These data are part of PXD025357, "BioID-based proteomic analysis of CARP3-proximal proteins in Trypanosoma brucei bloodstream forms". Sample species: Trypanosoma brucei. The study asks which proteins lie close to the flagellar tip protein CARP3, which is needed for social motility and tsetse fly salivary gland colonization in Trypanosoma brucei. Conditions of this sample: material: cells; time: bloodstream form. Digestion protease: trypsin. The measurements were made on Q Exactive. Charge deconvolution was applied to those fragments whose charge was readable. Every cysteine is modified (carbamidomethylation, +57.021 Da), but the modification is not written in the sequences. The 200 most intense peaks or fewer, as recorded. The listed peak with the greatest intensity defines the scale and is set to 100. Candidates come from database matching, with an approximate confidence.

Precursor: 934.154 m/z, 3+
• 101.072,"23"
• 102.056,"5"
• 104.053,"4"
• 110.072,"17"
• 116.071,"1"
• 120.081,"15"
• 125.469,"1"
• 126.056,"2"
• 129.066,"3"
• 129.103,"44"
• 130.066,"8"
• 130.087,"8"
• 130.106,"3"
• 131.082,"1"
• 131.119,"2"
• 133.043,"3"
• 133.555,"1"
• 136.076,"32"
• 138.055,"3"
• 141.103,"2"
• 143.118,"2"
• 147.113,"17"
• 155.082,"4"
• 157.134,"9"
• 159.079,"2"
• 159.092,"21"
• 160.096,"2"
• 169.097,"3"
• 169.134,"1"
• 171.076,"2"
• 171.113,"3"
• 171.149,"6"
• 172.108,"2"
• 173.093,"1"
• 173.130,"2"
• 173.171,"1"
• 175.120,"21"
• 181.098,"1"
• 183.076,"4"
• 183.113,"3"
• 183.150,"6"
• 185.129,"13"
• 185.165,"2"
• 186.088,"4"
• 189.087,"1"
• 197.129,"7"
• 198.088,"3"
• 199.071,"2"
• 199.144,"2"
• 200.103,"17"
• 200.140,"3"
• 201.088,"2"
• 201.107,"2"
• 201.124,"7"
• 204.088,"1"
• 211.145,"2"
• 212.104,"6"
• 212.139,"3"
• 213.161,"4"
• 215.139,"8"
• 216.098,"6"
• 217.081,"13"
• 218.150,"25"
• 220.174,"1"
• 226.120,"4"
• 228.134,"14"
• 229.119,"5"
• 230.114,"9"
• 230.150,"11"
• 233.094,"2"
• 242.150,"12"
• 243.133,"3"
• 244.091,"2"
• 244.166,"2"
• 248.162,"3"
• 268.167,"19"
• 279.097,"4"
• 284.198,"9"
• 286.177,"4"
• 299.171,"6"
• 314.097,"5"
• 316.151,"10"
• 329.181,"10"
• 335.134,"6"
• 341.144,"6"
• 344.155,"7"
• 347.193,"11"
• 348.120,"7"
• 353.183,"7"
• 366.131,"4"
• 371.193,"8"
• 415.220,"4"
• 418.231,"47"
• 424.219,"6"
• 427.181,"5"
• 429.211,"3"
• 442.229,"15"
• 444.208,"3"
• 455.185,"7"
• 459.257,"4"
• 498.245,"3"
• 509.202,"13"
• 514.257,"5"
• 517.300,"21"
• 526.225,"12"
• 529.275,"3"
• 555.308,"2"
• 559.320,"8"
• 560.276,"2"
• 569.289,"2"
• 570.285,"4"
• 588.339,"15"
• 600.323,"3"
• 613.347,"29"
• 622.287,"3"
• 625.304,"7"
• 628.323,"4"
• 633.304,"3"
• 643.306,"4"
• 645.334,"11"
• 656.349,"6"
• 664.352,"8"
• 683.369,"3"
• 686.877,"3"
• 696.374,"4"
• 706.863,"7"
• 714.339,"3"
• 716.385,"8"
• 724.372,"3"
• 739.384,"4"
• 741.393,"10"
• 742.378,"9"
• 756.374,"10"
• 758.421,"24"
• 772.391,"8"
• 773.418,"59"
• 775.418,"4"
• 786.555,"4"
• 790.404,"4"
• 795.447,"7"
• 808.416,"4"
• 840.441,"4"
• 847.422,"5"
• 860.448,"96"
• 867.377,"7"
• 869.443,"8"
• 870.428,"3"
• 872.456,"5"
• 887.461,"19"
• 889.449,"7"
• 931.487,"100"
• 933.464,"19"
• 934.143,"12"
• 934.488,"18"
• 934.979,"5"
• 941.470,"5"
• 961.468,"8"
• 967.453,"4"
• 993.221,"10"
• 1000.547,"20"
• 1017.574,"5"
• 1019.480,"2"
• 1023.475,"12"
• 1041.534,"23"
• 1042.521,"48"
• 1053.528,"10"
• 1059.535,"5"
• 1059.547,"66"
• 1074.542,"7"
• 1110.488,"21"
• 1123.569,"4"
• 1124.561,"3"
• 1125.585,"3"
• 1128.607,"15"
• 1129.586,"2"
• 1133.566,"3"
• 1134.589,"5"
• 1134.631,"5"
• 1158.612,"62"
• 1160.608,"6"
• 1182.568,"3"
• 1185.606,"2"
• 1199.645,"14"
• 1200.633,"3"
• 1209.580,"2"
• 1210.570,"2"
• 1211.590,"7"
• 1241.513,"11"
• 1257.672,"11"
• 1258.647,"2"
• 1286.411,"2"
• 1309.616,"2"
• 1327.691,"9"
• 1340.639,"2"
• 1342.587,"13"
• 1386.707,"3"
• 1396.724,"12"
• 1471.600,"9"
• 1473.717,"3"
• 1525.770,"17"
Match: TKTQWLELQAQSEVVQASGQAVAEAK 0.99
PTMs: none
Molecular formula: C121H198N34O42
Theoretical neutral mass: 2799.4403 Da
Intensity explained: 61%
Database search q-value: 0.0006
Protein match: Major vault protein (Tb927.5.4460, Q57Z03)
Position in protein: 682-707
Measured neutral mass: 2799.440 Da
Order not shown by the fragments: T1-K2, T3-Q4, S12-E13, G19-Q20
Peak identities:
imm. Q 101.072
imm. E 102.056
y1-18 129.103
y1-17 130.087
y1-18 isotope 130.106
AV-28 internal 143.118
y1 147.113
imm. W 159.092
imm. W isotope 160.096
AV internal 171.113
VV-28 internal 171.149
QA-28 internal 172.108
AE-28 internal 173.093
AE-18 internal 183.076
GQ internal 186.088
SE-28 internal 189.087
QS-18 internal 198.088
SE-18 internal 199.071
VV internal 199.144
QA internal 200.103
y2-18 200.140
AE internal 201.088
QA internal isotope 201.107
y2-17 201.124
TQ-18 internal 212.104
b2-18 212.139
LE-28 internal 215.139
QS internal 216.098
SE internal 217.081
y2 218.150
VQ internal 228.134
EV internal 229.119
TQ internal 230.114
b2 230.150
LQ internal 242.150
LE internal 243.133
VQA internal 299.171
SEV internal 316.151
y3-18 329.181
QASG internal 344.155
y3 347.193
ELQ-18 internal 353.183
ELQ internal 371.193
SEVV internal 415.220
y4 418.231
WLE internal 429.211
b4-17 442.229
QSEV internal 444.208
b4 459.257
y5 517.300
TQWL internal 529.275
y6 588.339
b10^2+ 600.323
b5 645.334
b11^2+ 664.352
b6-17 741.393
b6 758.421
b13^2+ 772.391
y8 773.418
y9 860.448
b7-18 869.443
b7-17 870.428
b7 887.461
y10 931.487
b8 1000.547
y11-18 1041.534
y11-17 1042.521
y11 1059.547
b9 1128.607
b21-18^2+ 1133.566
y12 1158.612
b10 1199.645
y13 1257.672
b11 1327.691
b12-18 1396.724
b13-18 1525.770